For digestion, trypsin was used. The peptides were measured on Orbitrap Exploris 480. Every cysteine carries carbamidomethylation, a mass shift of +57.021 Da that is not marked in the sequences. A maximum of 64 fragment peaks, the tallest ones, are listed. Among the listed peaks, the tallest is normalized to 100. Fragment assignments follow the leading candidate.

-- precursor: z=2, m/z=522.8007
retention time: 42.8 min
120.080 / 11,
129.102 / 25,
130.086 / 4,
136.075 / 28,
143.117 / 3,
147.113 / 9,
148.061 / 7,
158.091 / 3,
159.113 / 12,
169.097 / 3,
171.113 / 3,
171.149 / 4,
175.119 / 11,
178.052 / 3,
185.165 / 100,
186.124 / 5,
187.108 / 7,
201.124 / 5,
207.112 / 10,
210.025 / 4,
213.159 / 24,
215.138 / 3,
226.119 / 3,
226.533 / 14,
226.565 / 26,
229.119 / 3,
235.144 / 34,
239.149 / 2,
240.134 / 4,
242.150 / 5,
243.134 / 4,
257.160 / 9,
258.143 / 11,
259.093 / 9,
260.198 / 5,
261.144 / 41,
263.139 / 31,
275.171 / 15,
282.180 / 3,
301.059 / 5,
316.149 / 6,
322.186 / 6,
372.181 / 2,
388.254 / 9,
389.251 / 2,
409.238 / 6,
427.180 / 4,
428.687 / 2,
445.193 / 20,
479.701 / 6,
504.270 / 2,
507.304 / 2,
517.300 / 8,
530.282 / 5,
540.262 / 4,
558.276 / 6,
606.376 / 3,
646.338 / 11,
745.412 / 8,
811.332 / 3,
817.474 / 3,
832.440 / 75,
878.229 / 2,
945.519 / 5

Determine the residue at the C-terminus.
It is lysine (K).

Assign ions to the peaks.
147.113,y1
275.171,y2
388.254,y3
517.300,y4
646.338,y5
745.412,y6
832.440,y7
945.519,y8
213.159,b2
129.102,y1-H2O
130.086,y1-NH3
257.160,y2-H2O
258.143,y2-NH3
282.180,b3-H2O
185.165,a2
316.149,int. SVE
445.193,int. SVEE

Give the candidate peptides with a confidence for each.
VISVEEIQK (prob. 99%)

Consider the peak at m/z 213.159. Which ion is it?
The ion b2 accounts for m/z 213.159: the first 2 residues (VI), charge 1+.

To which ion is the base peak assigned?
The identity of the m/z 185.165 peak is a2: the first 2 residues (VI), charge 1+, minus CO.

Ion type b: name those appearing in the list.
b2.

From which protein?
GGDEF domain-containing protein (CBS1_02110, A0ABX5QQD4), residues 586 to 594.